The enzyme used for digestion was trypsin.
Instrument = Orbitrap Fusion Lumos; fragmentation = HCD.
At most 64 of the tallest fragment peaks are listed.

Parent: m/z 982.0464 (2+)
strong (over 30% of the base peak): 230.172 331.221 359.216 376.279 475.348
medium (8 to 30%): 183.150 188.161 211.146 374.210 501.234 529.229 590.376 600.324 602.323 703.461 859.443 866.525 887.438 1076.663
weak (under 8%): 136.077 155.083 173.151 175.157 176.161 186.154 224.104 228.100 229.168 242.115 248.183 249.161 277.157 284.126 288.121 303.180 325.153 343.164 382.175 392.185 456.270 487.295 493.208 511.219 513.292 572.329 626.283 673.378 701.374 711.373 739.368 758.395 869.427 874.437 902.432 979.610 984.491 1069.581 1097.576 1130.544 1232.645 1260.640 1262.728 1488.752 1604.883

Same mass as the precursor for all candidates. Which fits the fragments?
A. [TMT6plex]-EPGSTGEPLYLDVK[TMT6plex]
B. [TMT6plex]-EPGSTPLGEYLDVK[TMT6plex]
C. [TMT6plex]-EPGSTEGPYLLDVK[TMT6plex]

The answer is A, [TMT6plex]-EPGSTGEPLYLDVK[TMT6plex].

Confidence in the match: very strong
Peaks accounted for:
* 376.279 = y1
* 475.348 = y2
* 590.376 = y3
* 703.461 = y4
* 866.525 = y5
* 979.610 = y6
* 1076.663 = y7
* 1262.728 = y9
* 1604.883 = y13
* 359.216 = b1
* 456.270 = b2
* 513.292 = b3
* 600.324 = b4
* 701.374 = b5
* 758.395 = b6
* 887.438 = b7
* 984.491 = b8
* 1097.576 = b9
* 1260.640 = b10
* 1488.752 = b12
* 869.427 = b7-H2O
* 331.221 = a1
* 572.329 = a4
* 673.378 = a5
* 859.443 = a7
* 1069.581 = a9
* 1232.645 = a10
* 155.083 = int(PG)
* 183.150 = int(PL-CO)
* 211.146 = int(PL)
* 224.104 = int(PGS-H2O)
* 242.115 = int(PGS)
* 249.161 = int(LY-CO)
* 277.157 = int(LY)
* 284.126 = int(GEP)
* 288.121 = int(TGE)
* 343.164 = int(PGST)
* 374.210 = int(PLY)
* 392.185 = int(YLD)
* 487.295 = int(PLYL)
* 529.229 = int(PGSTGE)
* 602.323 = int(PLYLD)
* 136.077 = immonium Y
* 230.172 = tag ion